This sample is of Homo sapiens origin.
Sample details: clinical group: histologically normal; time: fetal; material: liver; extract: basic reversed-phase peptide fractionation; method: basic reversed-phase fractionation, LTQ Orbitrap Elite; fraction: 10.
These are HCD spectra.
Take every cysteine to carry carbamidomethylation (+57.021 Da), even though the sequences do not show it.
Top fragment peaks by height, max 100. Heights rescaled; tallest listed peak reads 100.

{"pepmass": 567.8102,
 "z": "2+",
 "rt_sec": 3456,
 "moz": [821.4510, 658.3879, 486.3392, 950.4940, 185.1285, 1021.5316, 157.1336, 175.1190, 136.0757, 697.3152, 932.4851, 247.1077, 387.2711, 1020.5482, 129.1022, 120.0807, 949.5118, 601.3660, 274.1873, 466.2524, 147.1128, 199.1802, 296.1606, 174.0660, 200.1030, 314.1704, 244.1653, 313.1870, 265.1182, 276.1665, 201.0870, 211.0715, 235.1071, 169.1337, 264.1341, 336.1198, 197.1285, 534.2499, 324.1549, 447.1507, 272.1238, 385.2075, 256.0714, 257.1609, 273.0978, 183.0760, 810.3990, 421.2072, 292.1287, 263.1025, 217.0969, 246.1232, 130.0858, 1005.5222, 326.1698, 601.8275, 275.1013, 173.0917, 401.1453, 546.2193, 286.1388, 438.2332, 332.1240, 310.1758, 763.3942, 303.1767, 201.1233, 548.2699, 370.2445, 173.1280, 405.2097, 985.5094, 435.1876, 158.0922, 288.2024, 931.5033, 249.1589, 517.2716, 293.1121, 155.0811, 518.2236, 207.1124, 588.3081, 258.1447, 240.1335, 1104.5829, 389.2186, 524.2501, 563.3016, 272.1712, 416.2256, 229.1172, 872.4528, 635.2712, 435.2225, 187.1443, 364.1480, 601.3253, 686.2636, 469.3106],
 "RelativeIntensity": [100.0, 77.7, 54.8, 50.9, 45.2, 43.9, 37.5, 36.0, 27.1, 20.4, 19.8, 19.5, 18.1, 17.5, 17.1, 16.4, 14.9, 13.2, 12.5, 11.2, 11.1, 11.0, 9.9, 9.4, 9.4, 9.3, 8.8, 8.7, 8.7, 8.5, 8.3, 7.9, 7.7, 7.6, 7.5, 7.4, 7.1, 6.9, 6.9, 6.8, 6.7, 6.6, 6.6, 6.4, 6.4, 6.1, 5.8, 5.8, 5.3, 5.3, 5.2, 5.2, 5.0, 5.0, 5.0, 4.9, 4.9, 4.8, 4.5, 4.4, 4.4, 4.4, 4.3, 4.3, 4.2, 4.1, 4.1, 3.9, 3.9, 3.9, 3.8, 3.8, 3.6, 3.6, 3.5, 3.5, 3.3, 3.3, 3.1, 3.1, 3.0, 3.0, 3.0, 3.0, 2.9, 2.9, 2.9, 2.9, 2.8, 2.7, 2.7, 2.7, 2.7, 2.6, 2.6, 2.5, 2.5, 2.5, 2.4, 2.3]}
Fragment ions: 175.12 (y1); 274.19 (y2); 387.27 (y3); 486.34 (y4); 601.37 (y5); 658.39 (y6); 821.45 (y7); 950.49 (y8); 1021.53 (y9); 185.13 (b2); 314.17 (b3); 534.25 (b5); 158.09 (y1-NH3); 257.16 (y2-NH3); 370.24 (y3-NH3); 469.31 (y4-NH3); 932.49 (y8-H2O); 296.16 (b3-H2O); 157.13 (a2); 173.09 (int AQ[+0.9840]-CO); 201.09 (int AQ[+0.9840]); 265.12 (int Q[+0.9840]Y-CO); 272.12 (int GDV); 293.11 (int Q[+0.9840]Y); 336.12 (int YGD); 364.15 (int AQ[+0.9840]Y); 385.21 (int GDVL); 435.19 (int YGDV); 136.08 (Imm-Y)
Match: IAQ[+0.9840]YGDVLVR (prob. 0.98)
Molecular formula: C51H83N13O16 | Error: -2.0 ppm | Matched intensity: 59% | Cleavages seen: 9 of 9 | Measured neutral mass: 1133.606 Da | Stretches of unproven order: none